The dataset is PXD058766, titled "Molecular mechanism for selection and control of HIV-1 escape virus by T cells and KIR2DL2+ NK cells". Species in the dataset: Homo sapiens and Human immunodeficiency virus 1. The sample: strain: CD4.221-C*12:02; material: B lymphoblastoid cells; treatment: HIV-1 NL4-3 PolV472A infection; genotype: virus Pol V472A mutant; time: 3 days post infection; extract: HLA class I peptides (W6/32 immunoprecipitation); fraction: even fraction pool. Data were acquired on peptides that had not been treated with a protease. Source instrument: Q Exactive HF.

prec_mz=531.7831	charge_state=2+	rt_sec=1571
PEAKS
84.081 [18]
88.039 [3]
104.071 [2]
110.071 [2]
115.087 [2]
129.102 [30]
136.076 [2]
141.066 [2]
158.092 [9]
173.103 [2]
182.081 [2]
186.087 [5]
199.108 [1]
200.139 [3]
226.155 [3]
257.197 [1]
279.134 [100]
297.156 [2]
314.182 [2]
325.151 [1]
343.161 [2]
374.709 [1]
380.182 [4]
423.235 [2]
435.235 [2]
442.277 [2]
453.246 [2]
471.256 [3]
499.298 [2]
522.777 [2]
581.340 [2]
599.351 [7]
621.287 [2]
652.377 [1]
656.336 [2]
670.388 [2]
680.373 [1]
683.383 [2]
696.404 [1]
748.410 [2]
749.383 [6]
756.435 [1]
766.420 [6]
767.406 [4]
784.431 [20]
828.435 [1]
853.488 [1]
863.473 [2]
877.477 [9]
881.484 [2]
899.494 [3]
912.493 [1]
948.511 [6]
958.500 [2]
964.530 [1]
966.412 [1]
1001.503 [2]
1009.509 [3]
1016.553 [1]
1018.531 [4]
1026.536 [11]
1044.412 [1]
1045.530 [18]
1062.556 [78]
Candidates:
#1 NAKKGPSTPY 99%
Formula: C47H75N13O15
Monoisotopic mass: 1061.5506 Da
Precursor error: +1.0 ppm
Cleavages seen: 8 of 9
Taxon: Homo sapiens
Marked peaks: imm. K-NH3 (84.081) | imm. Y (136.076) | a2 (158.092) | y1 (182.081) | b2 (186.087) | internal-TP (199.108) | internal-AK (200.139) | internal-KK (257.197) | y2 (279.134) | b3-NH3 (297.156) | b3 (314.182) | internal-GPST (343.161) | y3 (380.182) | b4 (442.277) | b5 (499.298) | p-H2O++ (522.777) | y6 (621.287) | b7 (683.383) | y7 (749.383) | a8 (756.435) | b8-H2O (766.420) | b8-NH3 (767.406) | b8 (784.431) | a9 (853.488) | b9-H2O (863.473) | y8 (877.477) | b9 (881.484) | y9 (948.511) | p (1062.556)